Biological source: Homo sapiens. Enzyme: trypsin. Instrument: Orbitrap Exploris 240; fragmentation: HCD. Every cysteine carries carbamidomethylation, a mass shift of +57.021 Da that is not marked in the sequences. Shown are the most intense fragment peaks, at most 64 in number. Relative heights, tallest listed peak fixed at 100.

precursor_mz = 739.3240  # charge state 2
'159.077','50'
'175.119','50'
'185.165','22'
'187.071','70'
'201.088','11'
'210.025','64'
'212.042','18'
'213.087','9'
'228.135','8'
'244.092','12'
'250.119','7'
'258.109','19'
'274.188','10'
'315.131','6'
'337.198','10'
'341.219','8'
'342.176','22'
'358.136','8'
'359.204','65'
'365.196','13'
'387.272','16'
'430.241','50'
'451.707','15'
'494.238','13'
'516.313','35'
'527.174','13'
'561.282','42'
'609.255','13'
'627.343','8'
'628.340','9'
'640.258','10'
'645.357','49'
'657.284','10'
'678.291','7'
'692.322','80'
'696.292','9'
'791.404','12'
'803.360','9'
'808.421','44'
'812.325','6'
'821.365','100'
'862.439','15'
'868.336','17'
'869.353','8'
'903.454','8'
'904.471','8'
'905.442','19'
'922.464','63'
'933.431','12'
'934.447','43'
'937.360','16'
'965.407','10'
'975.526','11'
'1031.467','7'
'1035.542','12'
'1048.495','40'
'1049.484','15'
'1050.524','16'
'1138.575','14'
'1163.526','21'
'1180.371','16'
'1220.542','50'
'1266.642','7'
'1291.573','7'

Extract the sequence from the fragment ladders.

The neutral mass of the precursor (m/z 739.3240, 2+) is 1476.633 Da.

We read the y series from the C-terminus, starting from water plus a proton (19.018):
y1 175.119: +156.101 = R
y3 359.204: +184.085 = a mass that would fit P + S
y4 430.241: +71.037 = A
y5 561.282: +131.041 = M
y6 692.322: +131.040 = M
y7 821.365: +129.043 = E
y8 934.447: +113.082 = L/I
y9 1048.495: +114.048 = N
y10 1163.526: +115.031 = D
y11 1220.542: +57.016 = G
y12 1291.573: +71.031 = A
Step from the last y ion to MH+: 186.07 = a mass that would fit W, or A + D, or E + G

b ladder, read from the N-terminal end, beginning with a proton (1.007):
b 187.071: +186.064 = a mass that would fit W, or A + D, or E + G
b 258.109: +71.038 = A
b 315.131: +57.022 = G
b 657.284: +342.153 = a gap (residues unknown)

These singly charged ions give only part of the sequence: <186.064>AGDNLEMMA<184.085>R. I and L are not distinguished.

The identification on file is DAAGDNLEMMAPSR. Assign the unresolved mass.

186.064 = DA (calculated 186.064)
184.085 = PS (calculated 184.085)
Whole peptide: calculated 1476.634 Da, measured 1476.633.

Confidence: almost certain
Interpreted peaks: 159.08 a2, 175.12 y1, 187.07 b2, 228.14 int(NL), 244.09 int(AGD), 258.11 b3, 315.13 b4, 342.18 y3-NH3, 358.14 int(AGDN), 359.20 y3, 430.24 y4, 527.17 b6-NH3, 561.28 y5, 640.26 b7-NH3, 657.28 b7, 692.32 y6, 803.36 y7-H2O, 821.37 y7, 934.45 y8, 1031.47 y9-NH3, 1048.50 y9, 1163.53 y10, 1220.54 y11, 1291.57 y12